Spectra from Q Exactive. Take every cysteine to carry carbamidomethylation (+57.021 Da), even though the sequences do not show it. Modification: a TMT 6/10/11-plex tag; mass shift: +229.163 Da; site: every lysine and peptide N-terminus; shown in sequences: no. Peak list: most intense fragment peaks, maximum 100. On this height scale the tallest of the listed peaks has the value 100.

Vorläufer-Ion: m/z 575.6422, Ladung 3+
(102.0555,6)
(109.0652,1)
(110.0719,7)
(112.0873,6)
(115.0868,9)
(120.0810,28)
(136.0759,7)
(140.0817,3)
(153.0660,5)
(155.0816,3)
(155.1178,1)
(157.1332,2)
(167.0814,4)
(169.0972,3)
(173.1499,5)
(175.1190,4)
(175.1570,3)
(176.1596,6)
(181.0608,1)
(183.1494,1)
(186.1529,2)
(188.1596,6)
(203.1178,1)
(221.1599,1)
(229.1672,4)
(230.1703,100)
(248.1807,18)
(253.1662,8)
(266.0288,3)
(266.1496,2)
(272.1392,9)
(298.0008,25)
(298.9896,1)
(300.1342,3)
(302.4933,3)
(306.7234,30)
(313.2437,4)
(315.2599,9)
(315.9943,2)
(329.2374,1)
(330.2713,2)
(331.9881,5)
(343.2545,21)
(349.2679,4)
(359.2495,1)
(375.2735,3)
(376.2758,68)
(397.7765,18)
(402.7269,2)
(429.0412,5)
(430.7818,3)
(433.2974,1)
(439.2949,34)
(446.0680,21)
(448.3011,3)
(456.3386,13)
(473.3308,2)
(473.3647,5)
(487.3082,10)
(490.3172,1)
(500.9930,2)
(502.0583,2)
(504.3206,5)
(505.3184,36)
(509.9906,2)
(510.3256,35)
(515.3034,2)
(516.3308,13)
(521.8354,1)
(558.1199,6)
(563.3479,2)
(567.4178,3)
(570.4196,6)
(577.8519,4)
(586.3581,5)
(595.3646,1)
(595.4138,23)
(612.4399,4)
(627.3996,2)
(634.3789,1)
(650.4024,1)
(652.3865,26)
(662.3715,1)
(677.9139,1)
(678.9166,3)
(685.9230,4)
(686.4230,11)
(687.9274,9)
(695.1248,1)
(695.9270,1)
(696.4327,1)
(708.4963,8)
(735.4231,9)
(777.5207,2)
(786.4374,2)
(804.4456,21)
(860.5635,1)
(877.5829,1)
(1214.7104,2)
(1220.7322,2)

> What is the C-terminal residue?
That is lysine (K).

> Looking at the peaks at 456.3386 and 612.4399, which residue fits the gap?
Gap of 156.1013 observed, consistent with residue mass 156.1011 for arginine (R).

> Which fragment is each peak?
376.28 -> y1 +K | 505.32 -> y2 +E | 253.17 -> y2²⁺ | 652.39 -> y3 +F | 343.25 -> b1 +I | 456.34 -> b2 +L | 612.44 -> b3 +R | 306.72 -> b3²⁺ | 359.25 -> y1-NH3 | 487.31 -> y2-H2O | 634.38 -> y3-H2O | 735.42 -> y4-H3PO4 | 595.41 -> b3-NH3 | 708.50 -> b4-NH3 | 397.78 -> b5-H3PO4²⁺ | 315.26 -> a1 | 102.06 -> imm E | 112.09 -> imm R-NH3 | 120.08 -> imm F | 230.17 -> tag ion

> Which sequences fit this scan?
1) ILRLS[Phospho]T[Phospho]FEK, near certain, 99%

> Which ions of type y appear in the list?
y1, y2 and y3.

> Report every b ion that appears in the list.
b1, b2 and b3.

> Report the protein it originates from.
Serine/threonine-protein kinase 10 (STK10, O94804), residues 9 to 17.